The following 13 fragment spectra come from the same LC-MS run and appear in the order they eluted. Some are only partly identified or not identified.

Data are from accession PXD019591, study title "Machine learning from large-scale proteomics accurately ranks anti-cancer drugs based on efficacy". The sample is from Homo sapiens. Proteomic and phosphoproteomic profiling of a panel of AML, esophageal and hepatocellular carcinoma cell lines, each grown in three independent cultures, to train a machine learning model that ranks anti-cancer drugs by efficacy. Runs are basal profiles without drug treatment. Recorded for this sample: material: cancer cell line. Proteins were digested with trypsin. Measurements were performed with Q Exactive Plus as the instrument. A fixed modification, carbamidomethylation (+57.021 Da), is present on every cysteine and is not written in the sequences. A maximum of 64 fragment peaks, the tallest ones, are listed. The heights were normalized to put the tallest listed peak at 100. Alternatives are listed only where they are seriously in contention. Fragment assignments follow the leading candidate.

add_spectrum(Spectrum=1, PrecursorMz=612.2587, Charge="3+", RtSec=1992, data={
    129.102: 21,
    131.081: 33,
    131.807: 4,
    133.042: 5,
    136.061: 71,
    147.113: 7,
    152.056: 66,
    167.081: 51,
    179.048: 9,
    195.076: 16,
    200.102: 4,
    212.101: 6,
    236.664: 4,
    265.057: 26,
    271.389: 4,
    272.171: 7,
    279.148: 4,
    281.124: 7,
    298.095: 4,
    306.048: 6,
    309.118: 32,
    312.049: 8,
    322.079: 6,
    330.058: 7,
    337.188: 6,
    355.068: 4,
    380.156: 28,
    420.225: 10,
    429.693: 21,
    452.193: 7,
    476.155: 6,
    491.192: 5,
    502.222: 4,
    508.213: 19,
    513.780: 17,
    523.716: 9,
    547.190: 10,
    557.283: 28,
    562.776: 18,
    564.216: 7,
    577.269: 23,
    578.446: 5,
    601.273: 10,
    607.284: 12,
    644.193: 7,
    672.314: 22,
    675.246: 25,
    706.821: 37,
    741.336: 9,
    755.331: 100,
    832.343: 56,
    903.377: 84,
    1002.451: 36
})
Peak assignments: 147.113 y1 +K, 420.225 y3 +CL, 557.283 y4 +H, 279.148 y4(2+), 672.314 y5 +D, 832.343 y6 +C, 903.377 y7 +A, 452.193 y7(2+), 1002.451 y8 +V, 601.273 y10(2+) +AQ, 706.821 y12(2+) +PN, 129.102 y1-H2O, 741.336 y13-H3PO4(2+), 607.284 b7-H3PO4, 131.081 a2, 476.155 internal-PS[Phospho]PN, 547.190 internal-PS[Phospho]PNA, 675.246 internal-PS[Phospho]PNAQ, 133.042 imm(C(cam))
What it could be: {"SAPS[Phospho]PNAQVACDHCLK": 0.95, "S[Phospho]APSPNAQVACDHCLK": 0.05}
The doubt is over which residue is modified.
Mass error: +0.2 ppm
Protein: E3 ubiquitin/ISG15 ligase TRIM25 (TRIM25, Q14258)
Location: 97-112
Peptide ends: one end was not made by the enzyme

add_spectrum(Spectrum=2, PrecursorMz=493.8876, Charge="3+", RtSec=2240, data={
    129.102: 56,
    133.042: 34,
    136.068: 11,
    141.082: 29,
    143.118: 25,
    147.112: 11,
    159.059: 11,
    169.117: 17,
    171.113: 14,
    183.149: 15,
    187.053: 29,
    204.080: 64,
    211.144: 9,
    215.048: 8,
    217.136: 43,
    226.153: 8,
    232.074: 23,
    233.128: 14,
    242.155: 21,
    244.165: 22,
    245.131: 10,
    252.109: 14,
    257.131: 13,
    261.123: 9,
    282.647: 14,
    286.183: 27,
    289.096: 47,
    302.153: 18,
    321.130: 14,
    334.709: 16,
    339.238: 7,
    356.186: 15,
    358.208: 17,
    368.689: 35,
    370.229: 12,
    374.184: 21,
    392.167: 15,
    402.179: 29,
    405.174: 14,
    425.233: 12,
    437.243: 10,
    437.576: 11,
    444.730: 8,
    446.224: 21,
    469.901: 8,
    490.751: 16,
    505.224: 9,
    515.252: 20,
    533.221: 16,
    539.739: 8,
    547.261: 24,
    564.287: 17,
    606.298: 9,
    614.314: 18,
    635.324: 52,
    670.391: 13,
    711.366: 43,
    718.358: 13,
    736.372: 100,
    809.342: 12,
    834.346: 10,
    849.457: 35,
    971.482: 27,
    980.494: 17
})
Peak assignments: 147.112 y1 +K, 244.165 y2 +P, 358.208 y3 +N, 834.346 y7, 539.739 y9(2+) +MI, 232.074 b2 +CA, 289.096 b3 +G, 402.179 b4 +I, 533.221 b5 +M, 129.102 y1-H2O, 226.153 y2-H2O, 564.287 y5-H3PO4, 282.647 y5-H3PO4(2+), 635.324 y6-H3PO4, 736.372 y7-H3PO4, 368.689 y7-H3PO4(2+), 849.457 y8-H3PO4, 425.233 y8-H3PO4(2+), 980.494 y9-H3PO4, 490.751 y9-H3PO4(2+), 133.042 a1, 204.080 a2, 374.184 a4, 505.224 a5, 143.118 internal-GI-CO, 171.113 internal-GI, 217.136 internal-IM-CO, 245.131 internal-IM, 252.109 internal-HN, 302.153 internal-GIM
What it could be: {"CAGIMITAS[Phospho]HNPK": 0.99}
Mass error: -0.1 ppm
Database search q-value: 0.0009
Protein: Phosphopentomutase (PGM2, Q96G03)
Location: 157-169
Peptide ends: one end was not made by the enzyme

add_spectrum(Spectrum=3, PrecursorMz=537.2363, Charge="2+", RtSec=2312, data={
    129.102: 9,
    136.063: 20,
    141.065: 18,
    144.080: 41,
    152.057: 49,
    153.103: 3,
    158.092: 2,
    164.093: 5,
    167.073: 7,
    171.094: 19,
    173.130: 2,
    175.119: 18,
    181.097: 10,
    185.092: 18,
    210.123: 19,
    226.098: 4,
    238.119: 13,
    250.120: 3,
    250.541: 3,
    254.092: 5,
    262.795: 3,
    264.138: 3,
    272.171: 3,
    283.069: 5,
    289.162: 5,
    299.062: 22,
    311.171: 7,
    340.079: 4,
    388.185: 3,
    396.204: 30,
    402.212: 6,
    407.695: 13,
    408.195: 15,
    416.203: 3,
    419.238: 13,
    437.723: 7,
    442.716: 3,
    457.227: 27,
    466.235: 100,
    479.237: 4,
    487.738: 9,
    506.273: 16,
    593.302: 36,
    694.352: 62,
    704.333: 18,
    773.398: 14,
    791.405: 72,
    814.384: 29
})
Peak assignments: 175.119 y1 +R, 419.238 y3 +PF, 506.273 y4 +S, 593.302 y5 +S, 694.352 y6 +T, 791.405 y7 +P, 396.204 y7(2+), 283.069 b2 +TT[Phospho], 158.092 y1-NH3, 402.212 y3-NH3, 773.398 y7-H2O, 437.723 y8-H3PO4(2+), 185.092 b2-H3PO4
What it could be: {"TT[Phospho]PTSSPFR": 0.95, "T[Phospho]TPTSSPFR": 0.05}
The doubt is over which residue is modified.
Mass error: -0.9 ppm
Protein: Protein PRRC2C (PRRC2C, Q9Y520)
Location: 2681-2689
Peptide ends: one end was not made by the enzyme

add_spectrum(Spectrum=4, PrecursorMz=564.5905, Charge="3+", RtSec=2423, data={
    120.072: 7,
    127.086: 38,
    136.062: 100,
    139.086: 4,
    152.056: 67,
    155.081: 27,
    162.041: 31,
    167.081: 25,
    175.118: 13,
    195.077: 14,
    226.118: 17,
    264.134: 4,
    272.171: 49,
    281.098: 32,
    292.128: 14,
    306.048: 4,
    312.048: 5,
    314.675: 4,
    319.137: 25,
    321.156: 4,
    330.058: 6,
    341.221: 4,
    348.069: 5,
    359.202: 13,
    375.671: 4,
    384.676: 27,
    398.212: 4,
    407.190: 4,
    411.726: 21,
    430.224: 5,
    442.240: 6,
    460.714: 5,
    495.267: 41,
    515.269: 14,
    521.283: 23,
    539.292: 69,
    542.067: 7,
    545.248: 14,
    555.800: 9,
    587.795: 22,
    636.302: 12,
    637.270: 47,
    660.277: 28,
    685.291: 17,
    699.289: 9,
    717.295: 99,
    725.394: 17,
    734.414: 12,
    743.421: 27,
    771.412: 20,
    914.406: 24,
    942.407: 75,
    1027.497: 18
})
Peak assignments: 175.118 y1 +R, 272.171 y2 +P, 359.202 y3 +S, 637.270 y5 +PT[Phospho], 319.137 y5(2+), 430.224 b3 +RLC, 545.248 b4 +D, 660.277 b5 +D, 717.295 b6 +G, 942.407 b8 +PQ, 442.240 y4-H3PO4, 539.292 y5-H3PO4, 127.086 b2-NH3(2+), 699.289 b6-H2O, 914.406 a8, 155.081 internal-GP, 226.118 internal-PQ
What it could be: {"RLCDDGPQLPT[Phospho]SPR": 0.50, "RLCDDGPQLPTS[Phospho]PR": 0.50}
The doubt is over which residue is modified.
Protein: Vinexin (SORBS3, O60504)
Location: 519-532

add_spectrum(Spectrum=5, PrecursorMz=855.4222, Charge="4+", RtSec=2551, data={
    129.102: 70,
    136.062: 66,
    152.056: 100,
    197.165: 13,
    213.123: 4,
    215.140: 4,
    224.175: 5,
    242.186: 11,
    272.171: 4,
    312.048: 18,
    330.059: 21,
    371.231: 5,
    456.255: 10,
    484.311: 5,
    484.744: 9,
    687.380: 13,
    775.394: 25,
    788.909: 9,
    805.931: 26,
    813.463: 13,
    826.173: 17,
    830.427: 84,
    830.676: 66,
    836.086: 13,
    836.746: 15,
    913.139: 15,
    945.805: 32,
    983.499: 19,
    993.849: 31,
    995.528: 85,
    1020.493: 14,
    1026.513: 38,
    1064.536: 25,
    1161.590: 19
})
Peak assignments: 272.171 y2 +PR, 456.255 y4 +PS, 995.528 y9, 242.186 b2 +KI, 371.231 b3 +E, 484.311 b4 +I, 813.463 b7 +TVE, 1064.536 y10-H3PO4, 1161.590 y11-H3PO4, 224.175 b2-H2O, 830.427 parent-H3PO4(4+), 830.676 parent-H3PO4(4+) isotope
What it could be: {"KIEITVEPSQRPGTAINRS[Phospho]PS[Phospho]PISNQPSPR picked at isotope +2": 0.50, "KIEITVEPS[Phospho]QRPGTAINRSPS[Phospho]PISNQPSPR picked at isotope +2": 0.20, "KIEITVEPSQRPGT[Phospho]AINRSPS[Phospho]PISNQPSPR picked at isotope +2": 0.05}
The doubt is over which residue is modified.

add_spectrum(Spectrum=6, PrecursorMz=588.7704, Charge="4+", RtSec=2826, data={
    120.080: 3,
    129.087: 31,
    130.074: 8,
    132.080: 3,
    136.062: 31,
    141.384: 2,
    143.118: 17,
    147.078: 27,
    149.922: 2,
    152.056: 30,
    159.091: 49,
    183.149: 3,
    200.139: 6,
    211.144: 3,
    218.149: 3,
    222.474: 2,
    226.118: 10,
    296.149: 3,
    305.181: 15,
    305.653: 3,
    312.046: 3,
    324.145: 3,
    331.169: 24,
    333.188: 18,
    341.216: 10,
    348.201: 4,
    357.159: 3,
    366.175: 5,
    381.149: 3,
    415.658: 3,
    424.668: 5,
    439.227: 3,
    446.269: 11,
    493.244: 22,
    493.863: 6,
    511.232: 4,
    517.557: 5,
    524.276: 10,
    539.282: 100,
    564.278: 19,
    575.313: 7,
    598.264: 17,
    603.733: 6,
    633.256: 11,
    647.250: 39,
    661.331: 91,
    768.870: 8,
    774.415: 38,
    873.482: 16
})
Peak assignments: 218.149 y2 +AK, 305.181 y3 +S, 493.244 y5 +GM, 564.278 y6 +A, 661.331 y7 +P, 331.169 y7(2+), 774.415 y8 +L, 873.482 y9 +V, 647.250 b12(2+), 493.863 b13(3+) +W, 200.139 y2-H2O, 381.149 b8-H3PO4(2+), 424.668 b9-H3PO4(2+), 598.264 b12-H3PO4(2+), 183.149 internal-PI-CO, 211.144 internal-PI, 226.118 internal-PAG, 296.149 internal-HW-CO, 324.145 internal-HW, 348.201 internal-PIH, 357.159 internal-PAGM, 159.091 imm(W)
What it could be: {"S[Phospho]SESHHGGSPIHWVLPAGMSAK": 0.40, "SSESHHGGS[Phospho]PIHWVLPAGMSAK": 0.20, "SS[Phospho]ESHHGGSPIHWVLPAGMSAK": 0.20, "SSES[Phospho]HHGGSPIHWVLPAGMSAK": 0.10}
The doubt is over which residue is modified.
Protein: YTH domain-containing protein 1 (YTHDC1, Q96MU7)
Location: 416-437

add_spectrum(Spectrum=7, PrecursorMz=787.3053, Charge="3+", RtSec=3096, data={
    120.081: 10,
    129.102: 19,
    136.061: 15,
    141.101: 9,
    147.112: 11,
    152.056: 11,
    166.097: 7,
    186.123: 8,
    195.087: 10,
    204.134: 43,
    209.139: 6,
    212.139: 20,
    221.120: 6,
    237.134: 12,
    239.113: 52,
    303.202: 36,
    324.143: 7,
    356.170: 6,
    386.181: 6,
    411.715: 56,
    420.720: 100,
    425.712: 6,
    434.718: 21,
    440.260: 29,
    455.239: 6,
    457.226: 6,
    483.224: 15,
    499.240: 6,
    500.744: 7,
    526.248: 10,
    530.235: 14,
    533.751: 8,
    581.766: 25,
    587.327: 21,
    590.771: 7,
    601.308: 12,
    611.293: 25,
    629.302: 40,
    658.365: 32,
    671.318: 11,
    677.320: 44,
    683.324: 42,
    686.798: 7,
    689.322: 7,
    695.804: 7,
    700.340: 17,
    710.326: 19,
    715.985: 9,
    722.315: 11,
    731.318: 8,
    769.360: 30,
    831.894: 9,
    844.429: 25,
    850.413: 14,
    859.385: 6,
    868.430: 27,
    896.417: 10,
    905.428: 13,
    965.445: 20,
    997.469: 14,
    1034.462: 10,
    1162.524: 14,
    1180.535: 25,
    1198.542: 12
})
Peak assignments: 147.112 y1 +K, 204.134 y2 +G, 303.202 y3 +V, 440.260 y4 +H, 587.327 y5 +F, 658.365 y6 +A, 844.429 y8 +GE, 239.113 b2 +HT, 386.181 b3 +F, 530.235 b5 +SG, 629.302 b6 +V, 700.340 b7 +A, 129.102 y1-H2O, 186.123 y2-H2O, 457.226 y9-H3PO4(2+), 500.744 y10-H3PO4(2+), 611.293 b6-H2O, 769.360 b8-H3PO4, 868.430 b9-H3PO4, 434.718 b9-H3PO4(2+), 997.469 b10-H3PO4, 499.240 b10-H3PO4(2+), 601.308 a6, 209.139 internal-HV-CO, 237.134 internal-HV, 356.170 internal-AFH, 455.239 internal-AFHV, 120.081 imm(F)
What it could be: {"HTFSGVAS[Phospho]VES[Phospho]SS[Phospho]GEAFHVGK": 0.65, "HTFSGVAS[Phospho]VES[Phospho]S[Phospho]SGEAFHVGK": 0.20, "HTFSGVAS[Phospho]VESS[Phospho]S[Phospho]GEAFHVGK": 0.10}
The doubt is over which residue is modified.
Protein: Alpha-2-HS-glycoprotein (AHSG, P12763)
Location: 313-333

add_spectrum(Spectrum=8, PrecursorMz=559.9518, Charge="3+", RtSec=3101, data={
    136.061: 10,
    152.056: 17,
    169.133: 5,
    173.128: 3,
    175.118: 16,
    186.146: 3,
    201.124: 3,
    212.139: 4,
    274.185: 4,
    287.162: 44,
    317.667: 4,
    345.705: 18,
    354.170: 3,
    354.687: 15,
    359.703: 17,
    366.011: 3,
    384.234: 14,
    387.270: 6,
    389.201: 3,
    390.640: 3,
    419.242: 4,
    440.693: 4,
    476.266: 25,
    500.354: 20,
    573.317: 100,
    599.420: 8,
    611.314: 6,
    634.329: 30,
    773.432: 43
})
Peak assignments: 175.118 y1 +R, 419.242 y3 +IM, 476.266 y4 +G, 573.317 y5 +P, 287.162 y5(2+), 773.432 y7 +SL, 611.314 b6-H3PO4, 354.687 b7-H3PO4(2+), 173.128 internal-SL-CO, 201.124 internal-SL
What it could be: {"AS[Phospho]VNKEPVSLPGIMR": 0.99}
Mass error: +0.9 ppm
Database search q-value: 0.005
Protein: LIM domain only protein 7 (LMO7, Q8WWI1)
Location: 1492-1506
Peptide ends: one end was not made by the enzyme

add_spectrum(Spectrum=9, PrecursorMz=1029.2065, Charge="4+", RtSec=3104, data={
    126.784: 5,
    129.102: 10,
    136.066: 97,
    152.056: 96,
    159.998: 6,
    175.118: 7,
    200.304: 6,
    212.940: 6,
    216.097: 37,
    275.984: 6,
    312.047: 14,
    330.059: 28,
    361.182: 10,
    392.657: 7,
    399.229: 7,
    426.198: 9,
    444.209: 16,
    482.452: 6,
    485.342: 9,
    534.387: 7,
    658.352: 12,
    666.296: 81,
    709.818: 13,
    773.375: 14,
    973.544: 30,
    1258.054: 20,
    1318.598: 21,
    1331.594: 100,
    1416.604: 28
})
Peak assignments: 658.352 y6, 773.375 y7 +D, 1331.594 y12, 666.296 y12(2+), 709.818 y13(2+) +S, 216.097 b2 +QS, 129.102 y1-H2O, 1258.054 b24-H2O(2+)
What it could be: {"QSPDHPT[Phospho]VGAGVLHITEN[Deamidated]GPTEVDYSPSDMQDSSLSHK": 0.40}

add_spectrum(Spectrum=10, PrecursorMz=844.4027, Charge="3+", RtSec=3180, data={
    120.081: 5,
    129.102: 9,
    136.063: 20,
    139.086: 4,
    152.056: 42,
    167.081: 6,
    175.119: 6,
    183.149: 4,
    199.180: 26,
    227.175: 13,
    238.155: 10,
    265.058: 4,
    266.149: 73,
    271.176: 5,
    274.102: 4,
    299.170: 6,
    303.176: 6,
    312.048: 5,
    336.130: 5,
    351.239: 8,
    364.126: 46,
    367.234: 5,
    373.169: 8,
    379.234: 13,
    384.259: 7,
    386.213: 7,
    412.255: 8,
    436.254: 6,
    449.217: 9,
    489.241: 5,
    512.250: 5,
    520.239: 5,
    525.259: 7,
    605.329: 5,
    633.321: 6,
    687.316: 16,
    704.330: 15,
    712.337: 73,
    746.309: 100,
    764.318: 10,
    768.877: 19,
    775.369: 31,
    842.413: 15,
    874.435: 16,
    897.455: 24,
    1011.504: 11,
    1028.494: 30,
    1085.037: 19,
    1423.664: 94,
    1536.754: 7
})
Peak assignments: -
What it could be: not identified

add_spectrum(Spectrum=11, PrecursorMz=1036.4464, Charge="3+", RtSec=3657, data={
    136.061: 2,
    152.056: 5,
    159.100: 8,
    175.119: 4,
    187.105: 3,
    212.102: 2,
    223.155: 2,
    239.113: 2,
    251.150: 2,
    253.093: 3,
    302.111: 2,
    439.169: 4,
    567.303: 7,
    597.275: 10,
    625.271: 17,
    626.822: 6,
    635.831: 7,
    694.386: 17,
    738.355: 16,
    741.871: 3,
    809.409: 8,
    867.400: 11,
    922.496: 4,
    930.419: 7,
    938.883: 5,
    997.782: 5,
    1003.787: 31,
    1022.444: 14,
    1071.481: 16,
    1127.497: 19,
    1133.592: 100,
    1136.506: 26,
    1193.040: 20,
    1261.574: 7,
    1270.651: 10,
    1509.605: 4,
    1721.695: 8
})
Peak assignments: 175.119 y1 +R, 694.386 y6, 809.409 y7 +D, 922.496 y8 +I, 1133.592 y10 +PN, 567.303 y10(2+), 1270.651 y11 +H, 635.831 y11(2+), 930.419 y16(2+), 187.105 b2 +SV, 625.271 b5 +WDH, 738.355 b6 +I, 867.400 b7 +E, 626.822 y11-H2O(2+), 741.871 y13-H2O(2+), 1022.444 y18-H3PO4(2+), 1136.506 y20-H3PO4(2+), 1193.040 y21-H3PO4(2+), 1261.574 y22-H3PO4(2+), 1509.605 b13-H3PO4, 938.883 b16-H3PO4(2+), 597.275 a5, 1003.787 parent-H3PO4(3+), 212.102 internal-PN, 223.155 internal-HI-CO, 239.113 internal-TH, 251.150 internal-HI, 253.093 internal-DH, 302.111 internal-WD, 439.169 internal-WDH
What it could be: {"SVWDHIEVS[Phospho]DDEDETHPNIDTASLFR": 0.98}
Mass error: -0.6 ppm
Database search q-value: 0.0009
Protein: Hsp90 co-chaperone Cdc37 (CDC37, Q16543)
Location: 5-30
Peptide ends: one end was not made by the enzyme

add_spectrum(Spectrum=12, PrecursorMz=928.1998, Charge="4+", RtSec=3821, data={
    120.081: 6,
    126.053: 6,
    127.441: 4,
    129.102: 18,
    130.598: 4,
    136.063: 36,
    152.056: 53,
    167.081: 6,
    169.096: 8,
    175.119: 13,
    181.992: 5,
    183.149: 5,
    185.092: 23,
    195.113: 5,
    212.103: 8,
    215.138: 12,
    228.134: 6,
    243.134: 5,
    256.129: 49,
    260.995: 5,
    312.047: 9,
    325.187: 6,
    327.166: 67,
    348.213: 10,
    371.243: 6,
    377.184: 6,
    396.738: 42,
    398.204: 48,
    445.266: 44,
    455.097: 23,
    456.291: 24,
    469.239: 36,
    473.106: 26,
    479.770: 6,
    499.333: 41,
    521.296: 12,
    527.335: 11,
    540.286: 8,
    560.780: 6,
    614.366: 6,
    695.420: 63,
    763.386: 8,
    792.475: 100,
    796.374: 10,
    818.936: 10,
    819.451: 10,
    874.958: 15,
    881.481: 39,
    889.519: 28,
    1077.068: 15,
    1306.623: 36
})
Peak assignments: 175.119 y1 +R, 456.291 y4 +PLA, 527.335 y5 +A, 695.420 y7 +PA, 348.213 y7(2+), 792.475 y8 +P, 396.738 y8(2+), 889.519 y9 +P, 445.266 y9(2+), 215.138 b2 +LT, 469.239 b9(2+), 479.770 y10-H3PO4(2+), 1077.068 b20-H3PO4(2+), 120.081 imm(F)
What it could be: {"LTS[Phospho]GKLSGINEIPRPFS[Phospho]PPVTSNTS[Phospho]PPPAAPLAR": 0.25, "LTSGKLS[Phospho]GINEIPRPFS[Phospho]PPVTSNTS[Phospho]PPPAAPLAR": 0.20, "LTS[Phospho]GKLS[Phospho]GINEIPRPFSPPVTSNTS[Phospho]PPPAAPLAR": 0.05, "LTS[Phospho]GKLSGINEIPRPFS[Phospho]PPVTS[Phospho]NTSPPPAAPLAR": 0.05}
The doubt is over which residue is modified.

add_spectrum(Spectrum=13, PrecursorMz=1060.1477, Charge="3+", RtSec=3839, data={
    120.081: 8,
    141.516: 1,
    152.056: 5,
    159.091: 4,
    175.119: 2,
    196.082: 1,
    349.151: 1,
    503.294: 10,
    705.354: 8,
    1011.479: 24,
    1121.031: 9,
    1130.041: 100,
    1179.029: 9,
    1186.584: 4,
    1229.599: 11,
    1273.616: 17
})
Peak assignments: 175.119 y1 +R, 503.294 y4 +SLQ, 705.354 y6 +SD, 1011.479 y19(2+), 1179.029 y22(2+) +PAS[Phospho], 349.151 b4, 1130.041 y22-H3PO4(2+), 1186.584 y23-H3PO4(2+), 1273.616 y25-H3PO4(2+), 120.081 imm(F), 159.091 imm(W)
What it could be: {"GGSFWSSIPAS[Phospho]PASRPGSFTFPGDSDSLQR": 0.85}
Mass error: +0.6 ppm
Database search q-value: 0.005
Protein: Triple functional domain protein (TRIO, O75962)
Location: 2482-2511